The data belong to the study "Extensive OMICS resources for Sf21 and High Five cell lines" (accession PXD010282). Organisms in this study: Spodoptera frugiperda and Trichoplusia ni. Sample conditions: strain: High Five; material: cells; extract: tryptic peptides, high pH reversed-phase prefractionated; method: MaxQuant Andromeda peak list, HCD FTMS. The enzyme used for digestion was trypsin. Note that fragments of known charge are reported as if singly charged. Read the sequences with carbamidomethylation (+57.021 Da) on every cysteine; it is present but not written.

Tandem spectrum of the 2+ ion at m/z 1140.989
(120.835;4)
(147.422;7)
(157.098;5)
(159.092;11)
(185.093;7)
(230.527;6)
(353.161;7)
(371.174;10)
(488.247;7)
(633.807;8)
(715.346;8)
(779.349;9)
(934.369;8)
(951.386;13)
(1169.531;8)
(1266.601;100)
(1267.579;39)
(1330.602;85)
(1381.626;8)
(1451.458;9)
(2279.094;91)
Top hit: SPWSNTYDPPLEDGSM[Oxidation]PSER
Match probability: 0.90
Lower-ranked matches: -
Calculated monoisotopic mass: 2279.9641 Da; Share of listed intensity explained: 60%; Backbone bonds with an ion: 5 of 19; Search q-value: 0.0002; Precursor neutral mass: 2279.963 Da
Assignments: a2 (157.10); immonium W (159.09); b2 (185.09); b3-H2O (353.16); b3 (371.17); y4 (488.25); y7 (779.35); b8-NH3 (934.37); b8 (951.39); y12-CH4SO (1266.60); y12 (1330.60); y13-CH4SO (1381.63)